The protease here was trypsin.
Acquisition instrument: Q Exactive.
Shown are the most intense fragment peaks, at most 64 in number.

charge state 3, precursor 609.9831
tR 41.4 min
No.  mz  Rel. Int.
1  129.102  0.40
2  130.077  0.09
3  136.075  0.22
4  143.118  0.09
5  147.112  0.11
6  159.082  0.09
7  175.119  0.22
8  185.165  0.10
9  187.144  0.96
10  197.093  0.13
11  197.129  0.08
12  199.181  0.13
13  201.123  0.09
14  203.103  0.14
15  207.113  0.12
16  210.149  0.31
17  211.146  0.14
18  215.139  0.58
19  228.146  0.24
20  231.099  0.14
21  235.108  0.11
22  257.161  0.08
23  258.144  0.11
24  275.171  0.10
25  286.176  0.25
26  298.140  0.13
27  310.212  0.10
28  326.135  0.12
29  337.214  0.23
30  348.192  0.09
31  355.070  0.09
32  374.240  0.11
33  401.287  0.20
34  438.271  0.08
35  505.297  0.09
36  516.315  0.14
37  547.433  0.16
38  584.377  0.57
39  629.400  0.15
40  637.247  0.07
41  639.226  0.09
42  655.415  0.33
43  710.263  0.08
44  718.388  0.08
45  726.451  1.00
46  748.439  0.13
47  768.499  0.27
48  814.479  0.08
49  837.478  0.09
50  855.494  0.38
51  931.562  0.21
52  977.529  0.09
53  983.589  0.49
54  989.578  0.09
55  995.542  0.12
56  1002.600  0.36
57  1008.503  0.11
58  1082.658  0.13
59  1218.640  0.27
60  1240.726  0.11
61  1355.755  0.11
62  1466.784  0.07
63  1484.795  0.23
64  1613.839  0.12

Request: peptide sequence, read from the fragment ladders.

The 3+ precursor at m/z 609.9831 corresponds to a neutral mass of 1826.927 Da.

y ladder from the C-terminus, baseline water + proton = 19.018:
y1 175.119: +156.101 = R
y3 401.287: +226.168 = possibly L/I + L/I
y4 516.315: +115.028 = D
y5 629.400: +113.085 = L/I
y6 726.451: +97.051 = P
y7 855.494: +129.043 = E
y8 983.589: +128.095 = K
y9 1082.658: +99.069 = V
y11 1240.726: +158.068 = tentatively A + S, or G + T, order unknown
y12 1355.755: +115.029 = D
y13 1484.795: +129.040 = E
y14 1613.839: +129.044 = E
Last y ion to whole peptide (MH+): 214.10 = tentatively D + V, order unknown

Sequence with mass gaps: [214.10]EED[158.068]VKEPLD[226.168]R. Mass does not tell L from I, so L stands for either.

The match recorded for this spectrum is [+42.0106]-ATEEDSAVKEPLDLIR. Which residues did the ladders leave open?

- [+42.0106]-AT: calculated 214.095, observed 214.10
- SA: calculated 158.069, observed 158.068
- LI: calculated 226.168, observed 226.168
The peptide's calculated mass is 1826.926 Da.

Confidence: 99%
Fragment assignments: 175.119 -> y_1 | 197.093 -> b_2-H2O | 258.144 -> internal SAV | 326.135 -> b_3-H2O | 401.287 -> y_3 | 516.315 -> y_4 | 629.400 -> y_5 | 726.451 -> y_6 | 837.478 -> y_7-H2O | 855.494 -> y_7 | 983.589 -> y_8 | 1082.658 -> y_9 | 1240.726 -> y_11 | 1355.755 -> y_12 | 1466.784 -> y_13-H2O | 1484.795 -> y_13 | 1613.839 -> y_14